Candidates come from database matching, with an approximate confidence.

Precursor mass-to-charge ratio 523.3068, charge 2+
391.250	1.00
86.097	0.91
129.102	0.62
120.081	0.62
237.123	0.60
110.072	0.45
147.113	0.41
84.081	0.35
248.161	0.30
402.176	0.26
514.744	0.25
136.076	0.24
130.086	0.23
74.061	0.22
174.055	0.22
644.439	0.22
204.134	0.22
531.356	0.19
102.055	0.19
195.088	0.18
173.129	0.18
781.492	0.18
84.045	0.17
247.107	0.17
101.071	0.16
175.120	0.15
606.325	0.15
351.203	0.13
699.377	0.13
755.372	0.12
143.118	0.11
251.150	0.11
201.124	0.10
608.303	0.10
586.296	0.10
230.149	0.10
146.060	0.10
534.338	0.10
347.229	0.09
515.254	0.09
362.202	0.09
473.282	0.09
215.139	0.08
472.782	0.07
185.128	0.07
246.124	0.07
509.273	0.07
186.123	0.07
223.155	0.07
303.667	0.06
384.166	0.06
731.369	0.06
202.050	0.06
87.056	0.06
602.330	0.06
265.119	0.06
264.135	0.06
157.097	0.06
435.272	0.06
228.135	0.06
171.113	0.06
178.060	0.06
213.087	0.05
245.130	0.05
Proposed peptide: TYHLALVTK
ID confidence: 0.99
Next best: none
PTMs: none
Chemical formula: C49H80N12O13
Precursor mass error: +2.2 ppm
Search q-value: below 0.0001
From protein: Indoleamine 2,3-dioxygenase 2 (IDO2, E1BPE1)
Residues: 345-353
Species: Bos taurus
Order not fixed by the main ion series: none
Matched peaks:
y7(2+) 391.250
L/I immonium 86.097
y1-H2O 129.102
a2 237.123
H immonium 110.072
y1 147.113
K-NH3 immonium 84.081
y2 248.161
b3 402.176
Y immonium 136.076
y1-NH3 130.086
a1 74.061
y6 644.439
y5 531.356
int VT-CO 173.129
y7 781.492
b2-H2O 247.107
b6 699.377
int HL 251.150
int VT 201.124
b5 586.296
y2-H2O 230.149
y3 347.229
b4 515.254
y8(2+) 472.782
int LA 185.128
int HL-CO 223.155
b3-H2O 384.166
b2 265.119
int HLAL 435.272

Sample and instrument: Material from Bos taurus was analysed. Experimental condition: strain: German Holstein; material: kidney cortex and medulla; medium: total mixed ration, 15% crude protein. The protease used was trypsin. Instrument: Q Exactive HF.